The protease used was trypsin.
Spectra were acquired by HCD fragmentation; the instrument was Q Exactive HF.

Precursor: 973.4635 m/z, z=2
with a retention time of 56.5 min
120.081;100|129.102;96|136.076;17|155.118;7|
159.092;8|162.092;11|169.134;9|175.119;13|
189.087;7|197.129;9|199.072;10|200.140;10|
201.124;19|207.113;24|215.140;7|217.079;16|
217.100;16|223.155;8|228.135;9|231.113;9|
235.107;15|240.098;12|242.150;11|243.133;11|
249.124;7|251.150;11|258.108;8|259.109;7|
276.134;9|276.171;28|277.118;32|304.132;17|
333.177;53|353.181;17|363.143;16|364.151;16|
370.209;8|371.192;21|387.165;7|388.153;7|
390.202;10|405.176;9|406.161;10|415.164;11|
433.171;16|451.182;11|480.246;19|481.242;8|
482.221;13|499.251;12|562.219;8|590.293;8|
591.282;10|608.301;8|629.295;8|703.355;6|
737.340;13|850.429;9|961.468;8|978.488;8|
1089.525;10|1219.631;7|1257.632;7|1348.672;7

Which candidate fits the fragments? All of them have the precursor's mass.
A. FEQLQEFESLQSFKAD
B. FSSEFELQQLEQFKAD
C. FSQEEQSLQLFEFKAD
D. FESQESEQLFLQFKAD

B; FSSEFELQQLEQFKAD.

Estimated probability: 0.99
Annotation: 120.081 is Imm-F, 333.177 is y3, 207.113 is a2, 371.192 is int ELQ, 480.246 is y4, 353.181 is int ELQ-H2O, 304.132 is b3-H2O, 433.171 is b4-H2O, 364.151 is int SEF, 235.107 is b2, 737.340 is y6, 499.251 is int ELQQ, 451.182 is b4, 406.161 is int EFE, 1089.525 is y9-NH3, 390.202 is int FEL, 591.282 is y5-NH3, 850.429 is y7, 405.176 is int EQF, 608.301 is y5, 370.209 is int LQQ, 961.468 is y8-NH3, 978.488 is y8, 590.293 is y5-H2O, 1348.672 is y11, 387.165 is int EQF-H2O, 1219.631 is y10